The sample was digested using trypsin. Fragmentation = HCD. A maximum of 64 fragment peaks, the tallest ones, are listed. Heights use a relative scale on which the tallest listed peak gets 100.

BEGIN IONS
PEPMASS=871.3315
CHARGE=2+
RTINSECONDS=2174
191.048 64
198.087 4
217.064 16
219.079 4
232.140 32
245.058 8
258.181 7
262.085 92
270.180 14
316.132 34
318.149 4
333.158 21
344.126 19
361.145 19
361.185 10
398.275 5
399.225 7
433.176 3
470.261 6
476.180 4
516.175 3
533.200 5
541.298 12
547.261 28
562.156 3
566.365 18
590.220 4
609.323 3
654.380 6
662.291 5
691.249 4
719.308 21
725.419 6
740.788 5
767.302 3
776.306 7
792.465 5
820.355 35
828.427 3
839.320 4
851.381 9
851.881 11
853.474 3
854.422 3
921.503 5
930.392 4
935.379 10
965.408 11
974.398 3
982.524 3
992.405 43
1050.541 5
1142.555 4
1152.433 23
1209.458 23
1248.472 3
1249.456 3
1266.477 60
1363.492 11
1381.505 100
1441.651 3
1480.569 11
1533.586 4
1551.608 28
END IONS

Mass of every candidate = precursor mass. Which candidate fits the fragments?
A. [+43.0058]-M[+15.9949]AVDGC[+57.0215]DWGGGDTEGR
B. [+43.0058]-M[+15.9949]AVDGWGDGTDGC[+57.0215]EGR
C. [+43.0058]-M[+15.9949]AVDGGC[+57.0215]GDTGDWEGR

C ([+43.0058]-M[+15.9949]AVDGGC[+57.0215]GDTGDWEGR).

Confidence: 99%
Assigned peaks:
  232.140 y2
  361.185 y3
  547.261 y4
  662.291 y5
  719.308 y6
  820.355 y7
  935.379 y8
  992.405 y9
  1152.433 y10
  1209.458 y11
  1266.477 y12
  691.249 y13^2
  1480.569 y14
  740.788 y14^2
  1551.608 y15
  776.306 y15^2
  191.048 b1
  262.085 b2
  476.180 b4
  533.200 b5
  590.220 b6
  974.398 y9-18
  1248.472 y12-18
  1249.456 y12-17
  1533.586 y15-18
  767.302 y15-18^2
  198.087 b2-64
  333.158 a3